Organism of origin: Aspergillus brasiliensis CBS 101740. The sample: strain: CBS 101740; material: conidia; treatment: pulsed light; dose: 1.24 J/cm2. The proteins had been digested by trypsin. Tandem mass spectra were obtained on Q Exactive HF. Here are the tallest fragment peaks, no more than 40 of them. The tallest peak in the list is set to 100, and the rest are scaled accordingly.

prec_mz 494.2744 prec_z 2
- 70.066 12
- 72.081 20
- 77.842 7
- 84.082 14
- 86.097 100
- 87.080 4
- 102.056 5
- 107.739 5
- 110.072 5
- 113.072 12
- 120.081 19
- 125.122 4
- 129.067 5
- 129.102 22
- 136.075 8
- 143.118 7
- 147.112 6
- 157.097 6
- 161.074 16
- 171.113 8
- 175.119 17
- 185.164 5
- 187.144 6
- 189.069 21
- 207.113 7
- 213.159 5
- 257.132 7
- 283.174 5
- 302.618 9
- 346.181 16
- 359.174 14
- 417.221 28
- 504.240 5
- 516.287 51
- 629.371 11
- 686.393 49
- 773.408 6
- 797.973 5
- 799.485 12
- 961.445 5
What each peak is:
* 175.119 = y1
* 346.181 = y4
* 417.221 = y5
* 516.287 = y6
* 629.371 = y7
* 686.393 = y8
* 799.485 = y9
* 189.069 = b2
* 359.174 = b4
* 161.074 = a2
* 129.067 = internal-AG
* 143.118 = internal-IG-CO
* 171.113 = internal-IG
* 185.164 = internal-IV-CO
* 213.159 = internal-IV
* 72.081 = immonium V
* 86.097 = immonium L/I
Candidate: GMIGIVAGGGR
Confidence in the match: 99%
Alternative assignments: none
Mods: none | Molecular formula: C41H74N14O12S | Calculated mass: 986.5331 Da | Mass error: +1.1 ppm | Backbone bonds with an ion: 7 of 10 | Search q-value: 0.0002 | Precursor neutral mass: 986.534 Da | Order not fixed by the main ion series: G1-M2